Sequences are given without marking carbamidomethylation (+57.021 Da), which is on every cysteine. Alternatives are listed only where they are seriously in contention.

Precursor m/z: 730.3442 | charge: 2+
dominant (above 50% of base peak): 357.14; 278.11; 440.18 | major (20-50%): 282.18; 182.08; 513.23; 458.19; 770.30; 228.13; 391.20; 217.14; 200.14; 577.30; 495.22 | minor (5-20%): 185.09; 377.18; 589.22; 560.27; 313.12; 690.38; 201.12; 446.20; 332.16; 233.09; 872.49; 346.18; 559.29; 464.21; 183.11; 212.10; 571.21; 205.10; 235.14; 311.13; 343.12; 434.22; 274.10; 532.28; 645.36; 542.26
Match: LSVYNIPSGDTMY (highly likely, 90%)
Mods: none
Explained intensity: 48%
Bond coverage: 5 of 12
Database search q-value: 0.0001
From protein: STOP axonemal protein (LMXM_24_1980, E9AX44)
Location: 254-266
Ion assignments: 182.08: y1 | 183.11: b2-18 | 201.12: b2 | 274.10: int(GDT) | 282.18: b3-18 | 313.12: y2 | 357.14: int(PSGD) | 377.18: int(VYN) | 391.20: int(YNI) | 458.19: int(PSGDT) | 464.21: int(SVYN) | 559.29: b5-18 | 560.27: b5-17 | 577.30: b5 | 589.22: int(PSGDTM) | 690.38: b6 | 770.30: y7

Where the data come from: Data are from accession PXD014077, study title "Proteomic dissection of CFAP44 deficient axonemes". organism=Leishmania mexicana MHOM/GT/2001/U1103. Sample conditions: strain: MHOM/GT/2001/U1103 Cas9 T7; material: flagellar skeletons (axonemes) of promastigotes; genotype: parental (Cas9 T7); extract: detergent- and salt-insoluble flagellar skeleton fraction. The sample was digested using trypsin. Spectra were acquired by HCD fragmentation; the instrument was Q Exactive.